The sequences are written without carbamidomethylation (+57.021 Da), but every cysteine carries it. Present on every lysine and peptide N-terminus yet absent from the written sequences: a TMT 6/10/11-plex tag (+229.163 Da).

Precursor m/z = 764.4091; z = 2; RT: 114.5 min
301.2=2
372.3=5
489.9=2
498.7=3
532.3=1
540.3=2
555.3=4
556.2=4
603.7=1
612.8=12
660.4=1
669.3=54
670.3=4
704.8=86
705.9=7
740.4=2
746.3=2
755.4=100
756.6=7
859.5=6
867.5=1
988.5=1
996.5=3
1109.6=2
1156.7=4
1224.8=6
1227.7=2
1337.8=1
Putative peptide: AAPAEPTELDLAT
Confidence in the match: 0.99
Modified residues: only the fixed ones
Formula: C64[13C]4H111N14[15N]O24
Monoisotopic mass: 1526.8031 Da
Precursor error: +0.4 ppm
Backbone bonds with an ion: 9 of 12
Species: Paratrimastix pyriformis
Precursor neutral mass: 1526.804 Da
Stretches of unproven order: P3-A4, P6-T7, A12-T13
Peak identities: 755.4 is precursor-H2O++ | 669.3 is b5 | 612.8 is b10++ | 859.5 is y8 | 1224.8 is b10 | 372.3 is b2 | 1156.7 is y11 | 670.3 is b5 13C | 996.5 is b8 | 540.3 is b4 | 1109.6 is b9 | 301.2 is b1 | 1337.8 is b11 | 867.5 is b7 | 988.5 is y9 | 532.3 is y5

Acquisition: Organism(s): Paratrimastix pyriformis. Sample details: material: cells; tmt channels: differential centrifugation subcellular fractions (LOPIT). The proteins underwent trypsin digestion. Spectra were acquired by CID fragmentation; the instrument was Orbitrap Fusion. Expect fragment mass errors of up to 0.5 m/z.